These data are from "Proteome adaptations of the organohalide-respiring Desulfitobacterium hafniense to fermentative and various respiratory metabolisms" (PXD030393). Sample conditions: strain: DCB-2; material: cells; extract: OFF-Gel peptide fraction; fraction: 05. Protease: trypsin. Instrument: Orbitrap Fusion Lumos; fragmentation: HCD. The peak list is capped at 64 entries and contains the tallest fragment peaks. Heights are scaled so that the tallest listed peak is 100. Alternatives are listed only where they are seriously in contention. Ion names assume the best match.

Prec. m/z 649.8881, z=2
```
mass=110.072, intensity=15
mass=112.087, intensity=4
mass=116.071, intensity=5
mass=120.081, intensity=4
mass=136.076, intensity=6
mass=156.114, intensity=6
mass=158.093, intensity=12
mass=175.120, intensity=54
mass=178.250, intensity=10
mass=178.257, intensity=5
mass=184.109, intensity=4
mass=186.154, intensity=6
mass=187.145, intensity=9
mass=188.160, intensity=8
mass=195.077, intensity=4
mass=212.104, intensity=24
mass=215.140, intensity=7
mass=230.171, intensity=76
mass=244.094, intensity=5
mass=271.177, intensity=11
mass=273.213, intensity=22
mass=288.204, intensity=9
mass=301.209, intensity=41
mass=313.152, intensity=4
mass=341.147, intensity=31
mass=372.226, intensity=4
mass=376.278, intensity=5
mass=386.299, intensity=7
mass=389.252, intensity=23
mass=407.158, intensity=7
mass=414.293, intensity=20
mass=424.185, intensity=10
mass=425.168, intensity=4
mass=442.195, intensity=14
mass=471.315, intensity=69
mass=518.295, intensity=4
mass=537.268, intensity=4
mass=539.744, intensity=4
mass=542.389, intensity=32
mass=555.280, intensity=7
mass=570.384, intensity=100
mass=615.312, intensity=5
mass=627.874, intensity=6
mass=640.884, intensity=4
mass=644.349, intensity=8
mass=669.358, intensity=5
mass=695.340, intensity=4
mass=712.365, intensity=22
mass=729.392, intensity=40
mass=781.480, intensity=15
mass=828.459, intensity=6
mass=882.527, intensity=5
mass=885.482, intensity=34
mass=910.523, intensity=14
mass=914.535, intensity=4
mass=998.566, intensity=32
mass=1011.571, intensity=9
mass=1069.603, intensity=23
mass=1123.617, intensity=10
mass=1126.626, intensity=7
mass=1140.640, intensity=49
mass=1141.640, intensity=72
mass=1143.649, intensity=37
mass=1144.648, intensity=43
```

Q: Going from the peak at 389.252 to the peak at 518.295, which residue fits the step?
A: Difference 129.043, in line with glutamate (E) (residue mass 129.043).

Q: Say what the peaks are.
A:
175.120 y1
288.204 y2
389.252 y3
518.295 y4
729.392 y6
828.459 y7
885.482 y8
998.566 y9
301.209 b1
414.293 b2
471.315 b3
570.384 b4
781.480 b6
910.523 b7
1011.571 b8
158.093 y1-NH3
271.177 y2-NH3
372.226 y3-NH3
615.312 y5-NH3
712.365 y6-NH3
273.213 a1
386.299 a2
542.389 a4
882.527 a7
640.884 parent-H2O++
184.109 int PN-CO
187.145 int TL-CO
212.104 int PN
215.140 int TL
244.094 int NE
341.147 int PNE
442.195 int PNET
555.280 int PNETL
112.087 immonium R-NH3
230.171 cleaved tag

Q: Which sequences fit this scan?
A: [TMT6plex]-ALGVPNETLR
Certainty: near certain

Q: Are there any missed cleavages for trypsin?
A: None were missed.

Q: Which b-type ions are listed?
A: b1, b2, b3, b4, b6, b7 and b8.

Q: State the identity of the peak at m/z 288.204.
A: The signal at m/z 288.204 corresponds to y2, namely the last 2 residues (LR), charge 1+.

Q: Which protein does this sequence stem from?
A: Carboxymuconolactone decarboxylase (Dhaf_3400, B8FPI6), residues 34 to 43.